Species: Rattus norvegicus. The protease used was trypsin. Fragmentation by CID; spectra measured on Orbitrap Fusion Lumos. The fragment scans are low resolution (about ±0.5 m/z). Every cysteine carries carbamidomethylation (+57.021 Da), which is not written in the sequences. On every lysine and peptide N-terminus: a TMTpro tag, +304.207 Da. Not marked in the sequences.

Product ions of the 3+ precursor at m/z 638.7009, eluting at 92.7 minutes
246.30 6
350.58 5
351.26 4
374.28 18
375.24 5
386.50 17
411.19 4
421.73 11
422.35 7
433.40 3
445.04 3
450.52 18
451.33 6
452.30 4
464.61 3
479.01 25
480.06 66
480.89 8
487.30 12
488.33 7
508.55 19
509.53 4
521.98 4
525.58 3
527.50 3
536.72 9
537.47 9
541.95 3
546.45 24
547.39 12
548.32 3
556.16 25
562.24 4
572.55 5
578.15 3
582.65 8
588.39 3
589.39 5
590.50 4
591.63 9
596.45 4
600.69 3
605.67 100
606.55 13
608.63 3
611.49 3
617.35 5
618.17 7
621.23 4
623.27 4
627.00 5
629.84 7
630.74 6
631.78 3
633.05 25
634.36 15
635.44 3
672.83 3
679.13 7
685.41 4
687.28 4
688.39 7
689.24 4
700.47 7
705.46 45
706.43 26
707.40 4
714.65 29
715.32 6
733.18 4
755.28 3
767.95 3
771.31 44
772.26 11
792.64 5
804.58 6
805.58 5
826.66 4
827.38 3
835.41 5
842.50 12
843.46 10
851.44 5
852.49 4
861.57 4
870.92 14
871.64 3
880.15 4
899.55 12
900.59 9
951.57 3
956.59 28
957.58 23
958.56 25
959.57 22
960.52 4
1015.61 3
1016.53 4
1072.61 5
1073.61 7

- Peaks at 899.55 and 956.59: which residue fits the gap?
  The gap comes to 57.04. The residue that fits is glycine (G), residue mass 57.02.

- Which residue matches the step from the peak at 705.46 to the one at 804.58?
  It works out to 99.12, which fits valine (V) (residue mass 99.07).

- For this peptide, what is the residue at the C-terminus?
  That is arginine (R).

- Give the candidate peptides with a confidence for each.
  QLPGAAGGPGVAFLQAR 0.99

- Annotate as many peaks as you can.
  605.67 [b11++]; 480.06 [y9++]; 705.46 [y6+]; 771.31 [b14++]; 714.65 [b13++]; 956.59 [b8+]; 706.43 [y6+ 13C]; 556.16 [b10++]; 958.56 [y9+]; 479.01 [b8++]; 633.05 [precursor-H2O+++]; 546.45 [b2+]; 508.55 [y10++]; 450.52 [b7++]; 374.28 [y3+]; 386.50 [b5++]; 634.36 [y5+]; 870.92 [b16++]; 842.50 [b6+]; 899.55 [b7+]; 487.30 [y4+]; 547.39 [b2+ 13C]; 536.72 [y11++]; 900.59 [b7+ 13C]; 700.47 [b4+]; 804.58 [y7+]; 1072.61 [y11+]; 375.24 [y3+ 13C]; 635.44 [y5+ 13C]; 1015.61 [y10+]

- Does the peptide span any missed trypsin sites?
  Count: 0.

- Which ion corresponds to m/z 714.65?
  You are looking at b13++ at m/z 714.65, which corresponds to the first 13 residues (QLPGAAGGPGVAF), charge 2+.